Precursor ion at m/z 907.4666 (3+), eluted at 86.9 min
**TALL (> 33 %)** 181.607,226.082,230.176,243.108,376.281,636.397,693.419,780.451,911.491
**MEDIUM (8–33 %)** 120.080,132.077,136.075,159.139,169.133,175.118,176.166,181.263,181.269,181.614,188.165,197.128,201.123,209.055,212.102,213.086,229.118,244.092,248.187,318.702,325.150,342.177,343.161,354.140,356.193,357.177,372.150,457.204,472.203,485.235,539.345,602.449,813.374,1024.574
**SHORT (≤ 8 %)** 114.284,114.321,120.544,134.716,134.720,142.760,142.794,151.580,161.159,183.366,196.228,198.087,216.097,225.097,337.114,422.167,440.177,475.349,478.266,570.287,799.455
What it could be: {"NQVDINEIQTAVENQLMSGPYK[TMT6plex]": "99%"}
Modifications: a TMT 6/10/11-plex tag on K22
Molecular formula: C114[13C]4H191N30[15N]O40S
Calculated mass: 2719.3690 Da
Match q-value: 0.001
Source protein: Anaerobic ribonucleoside-triphosphate reductase (nrdD, P28903)
Residues: 54-75
Protein's organism: Escherichia coli
Observed mass: 2719.378 Da
Stretches of unproven order: N1-Q2, N6-E7, I8-Q15
Fragment assignments: 136.075 imm(Y), 201.123 int DI-CO, 216.097 int NE-CO, 225.097 b2-H2O, 226.082 b2-NH3, 229.118 int DI, 243.108 b2, 244.092 int NE, 318.702 y3 2+, 325.150 b3-NH3, 342.177 b3, 343.161 int QVD, 354.140 int ENQ-H2O, 356.193 int NQL, 357.177 int INE, 372.150 int ENQ, 376.281 y1, 440.177 b4-NH3, 457.204 b4, 472.203 int DINE, 485.235 int NEIQ, 539.345 y2, 570.287 b5, 636.397 y3, 693.419 y4, 780.451 y5, 813.374 b7, 911.491 y6, 1024.574 y7

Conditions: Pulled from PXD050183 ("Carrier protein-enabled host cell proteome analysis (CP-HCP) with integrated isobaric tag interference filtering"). The sample under study is from Escherichia coli. The digestion used trypsin. The instrument in this experiment was Orbitrap Fusion; ions were fragmented by HCD.